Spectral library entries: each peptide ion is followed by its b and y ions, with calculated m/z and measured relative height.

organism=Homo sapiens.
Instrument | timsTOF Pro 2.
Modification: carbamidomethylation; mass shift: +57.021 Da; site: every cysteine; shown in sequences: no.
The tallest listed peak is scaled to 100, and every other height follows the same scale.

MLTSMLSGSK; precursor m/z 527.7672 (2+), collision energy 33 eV
291.1663 / 19% y3+
378.1983 / 81% y4+
491.2824 / 72% y5+
622.3229 / 56% y6+
709.3549 / 61% y7+
810.4026 / 100% y8+
821.3896 / 9% b8+
923.4866 / 50% y9+

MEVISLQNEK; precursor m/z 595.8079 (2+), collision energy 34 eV
261.0904 / 51% b2+
360.1588 / 49% b3+
390.1983 / 42% y3+
473.2428 / 53% b4+
518.2569 / 51% y4+
560.2748 / 52% b5+
631.3409 / 57% y5+
718.3730 / 100% y6+
831.4570 / 36% y7+
915.4604 / 43% b8+
930.5255 / 40% y8+
1059.5681 / 37% y9+

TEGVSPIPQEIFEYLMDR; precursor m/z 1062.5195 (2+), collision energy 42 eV
387.1874 / 26% b4+
421.1864 / 36% y3+
474.2195 / 27% b5+
534.2704 / 48% y4+
571.2722 / 20% b6+
684.3563 / 100% b7+
697.3338 / 28% y5+
826.3763 / 15% y6+
973.4448 / 36% y7+
1151.5942 / 16% b11+
1440.6827 / 30% y11+

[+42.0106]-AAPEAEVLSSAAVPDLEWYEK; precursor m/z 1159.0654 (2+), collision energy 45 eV
276.1554 / 100% y2+
411.1874 / 36% b4+
439.2187 / 32% y3+
482.2245 / 39% b5+
611.2672 / 39% b6+
625.2980 / 43% y4+
710.3356 / 49% b7+
754.3406 / 27% y5+
823.4196 / 33% b8+
867.4247 / 35% y6+
910.4517 / 46% b9+
997.4836 / 21% b10+
1079.5044 / 65% y8+
1139.5579 / 35% b12+
1178.5729 / 25% y9+
1238.6263 / 52% b13+
1249.6100 / 21% y10+
1320.6471 / 28% y11+
1335.6791 / 22% b14+
1407.6791 / 34% y12+
1494.7111 / 18% y13+

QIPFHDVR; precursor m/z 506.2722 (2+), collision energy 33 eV
242.1499 / 48% b2+
274.1874 / 59% y2+
339.2027 / 24% b3+
389.2143 / 34% y3+
526.2732 / 100% y4+
623.3300 / 27% b5+
673.3416 / 29% y5+
770.3944 / 16% y6+

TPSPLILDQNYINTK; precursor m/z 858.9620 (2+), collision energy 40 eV
286.1397 / 100% b3+
475.2875 / 29% y4+
496.2766 / 78% b5+
609.3607 / 28% b6+
837.4716 / 35% b8+
880.4523 / 47% y7+
995.4792 / 16% y8+
1108.5634 / 32% y9+
1221.6473 / 36% y10+
1242.6365 / 17% b11+
1355.7206 / 20% b12+

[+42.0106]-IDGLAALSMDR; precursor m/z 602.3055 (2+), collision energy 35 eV
421.1864 / 65% y3+
441.2344 / 26% b4+
692.3396 / 66% y6+
763.3767 / 100% y7+
876.4608 / 33% y8+

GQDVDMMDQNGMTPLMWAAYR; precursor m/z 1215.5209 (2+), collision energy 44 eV
338.1823 / 23% y2+
480.2565 / 77% y4+
666.3358 / 22% y5+
777.2906 / 87% b7+
797.3763 / 73% y6+
1007.5131 / 55% y8+
1296.6228 / 100% y11+
1322.4810 / 48% b12+
1410.6656 / 11% y12+
1423.5287 / 88% b13+
1538.7242 / 13% y13+

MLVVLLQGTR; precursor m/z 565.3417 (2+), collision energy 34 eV
245.1318 / 44% b2+
344.2002 / 60% b3+
461.2467 / 54% y4+
556.3527 / 38% b5+
574.3307 / 57% y5+
687.4148 / 26% y6+
786.4832 / 100% y7+
885.5516 / 83% y8+
998.6357 / 78% y9+

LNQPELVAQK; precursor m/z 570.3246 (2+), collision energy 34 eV
275.1714 / 100% y2+
356.1928 / 59% b3+
445.2769 / 32% y4+
558.3610 / 52% y5+
687.4036 / 43% y6+
784.4564 / 98% y7+
794.4407 / 31% b7+
1026.5579 / 44% y9+

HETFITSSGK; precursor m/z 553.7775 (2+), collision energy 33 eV
291.1663 / 46% y3+
378.1983 / 70% y4+
479.2460 / 100% y5+
515.2249 / 52% b4+
592.3301 / 45% y6+
739.3985 / 39% y7+
840.4462 / 44% y8+
903.4207 / 60% b8+
969.4888 / 21% y9+